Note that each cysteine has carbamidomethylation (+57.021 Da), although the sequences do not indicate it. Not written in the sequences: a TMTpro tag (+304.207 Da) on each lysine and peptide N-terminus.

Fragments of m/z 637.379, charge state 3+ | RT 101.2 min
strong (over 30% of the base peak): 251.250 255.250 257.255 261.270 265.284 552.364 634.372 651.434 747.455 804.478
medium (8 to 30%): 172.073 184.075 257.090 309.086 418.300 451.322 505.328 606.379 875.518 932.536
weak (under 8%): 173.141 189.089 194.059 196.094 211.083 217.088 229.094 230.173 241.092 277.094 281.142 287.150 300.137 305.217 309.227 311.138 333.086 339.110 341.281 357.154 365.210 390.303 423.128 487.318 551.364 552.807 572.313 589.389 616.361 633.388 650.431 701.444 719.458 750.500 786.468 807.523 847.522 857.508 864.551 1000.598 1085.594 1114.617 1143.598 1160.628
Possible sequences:
1. ISELGAGNGGVVTK | 0.99
Molecular formula: C71[13C]14H146N18[15N]4O26; Theoretical neutral mass: 1909.1130 Da; Matched intensity: 40%; Bond coverage: 13 of 13; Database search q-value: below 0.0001; From protein: Dual specificity mitogen-activated protein kinase kinase 2 (Map2k2, A0A8C2M187); Residues: 75-88; Taxon: Cricetulus griseus
Assignments: internal-GNG at 229.094; a1 at 390.303; b1 at 418.300; y1 at 451.322; b2-H2O at 487.318; b2 at 505.328; y2 at 552.364; a3 at 606.379; b3-H2O at 616.361; b3 at 634.372; y3 at 651.434; a4 at 719.458; b4 at 747.455; y4 at 750.500; b5-H2O at 786.468; b5 at 804.478; y5 at 807.523; y6-NH3 at 847.522; b6-H2O at 857.508; y6 at 864.551; b6 at 875.518; b7 at 932.536; b9-H2O at 1085.594; b10-NH3 at 1143.598; b10 at 1160.628

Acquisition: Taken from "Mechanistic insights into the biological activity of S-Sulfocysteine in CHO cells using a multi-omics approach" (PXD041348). Species: Cricetulus griseus. Cell pellets lysed in RIPA, reduced/alkylated, on-bead trypsin digestion (KingFisher), TMTpro 16plex labeling, mixed, high-pH reversed-phase fractionation; nanoLC on Aurora C18 column with timsTOF Pro in DDA-PASEF positive mode. The protease used was trypsin. The experiment used timsTOF Pro as its mass spectrometer.